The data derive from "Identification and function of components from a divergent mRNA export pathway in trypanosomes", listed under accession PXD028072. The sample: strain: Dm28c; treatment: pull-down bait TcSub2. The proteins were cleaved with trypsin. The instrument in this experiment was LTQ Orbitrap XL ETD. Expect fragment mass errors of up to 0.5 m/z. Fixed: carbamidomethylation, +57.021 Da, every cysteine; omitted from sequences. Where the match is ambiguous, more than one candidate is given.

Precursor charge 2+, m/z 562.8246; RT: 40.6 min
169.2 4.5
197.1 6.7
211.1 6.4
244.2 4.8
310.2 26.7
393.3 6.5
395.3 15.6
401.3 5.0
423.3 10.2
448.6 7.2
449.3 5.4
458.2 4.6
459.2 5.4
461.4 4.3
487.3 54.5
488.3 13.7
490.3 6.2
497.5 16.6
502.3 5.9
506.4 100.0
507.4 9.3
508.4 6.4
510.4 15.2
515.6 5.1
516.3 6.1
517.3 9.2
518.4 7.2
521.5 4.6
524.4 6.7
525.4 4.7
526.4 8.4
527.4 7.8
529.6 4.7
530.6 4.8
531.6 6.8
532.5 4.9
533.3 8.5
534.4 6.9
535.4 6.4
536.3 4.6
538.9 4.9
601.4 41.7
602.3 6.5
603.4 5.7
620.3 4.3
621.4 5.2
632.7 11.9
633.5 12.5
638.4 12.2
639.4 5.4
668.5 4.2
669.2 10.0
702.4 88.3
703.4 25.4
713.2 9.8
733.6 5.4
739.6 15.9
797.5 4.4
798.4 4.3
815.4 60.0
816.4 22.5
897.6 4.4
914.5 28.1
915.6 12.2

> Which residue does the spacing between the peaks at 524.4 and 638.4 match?
The distance between the peaks is 114.0, which fits the residue mass of asparagine (N), 114.0.

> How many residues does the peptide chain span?
Residues: 10.

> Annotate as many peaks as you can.
y4: 487.3
y5: 601.4
y6: 702.4
y7: 815.4
y8: 914.5
y9++: 506.4
b2: 211.1
b3: 310.2
b4: 423.3
b5: 524.4
b6: 638.4
y2-H2O: 244.2
y7-H2O: 797.5
y8-NH3: 897.6
y9-H2O++: 497.5
b6-H2O: 620.3
b6-NH3: 621.4
a4: 395.3
y4 iso1: 488.3
y5 iso1: 602.3
b6 iso1: 639.4
y6 iso1: 703.4
y7 iso1: 816.4
y8 iso1: 915.6

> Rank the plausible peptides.
LPVLTNPQSR [near certain]

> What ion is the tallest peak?
m/z 506.4 is identified as y9++, representing the last 9 residues (PVLTNPQSR), charge 2+.

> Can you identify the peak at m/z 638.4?
m/z 638.4 is assigned as b6, that is, the first 6 residues (LPVLTN), charge 1+.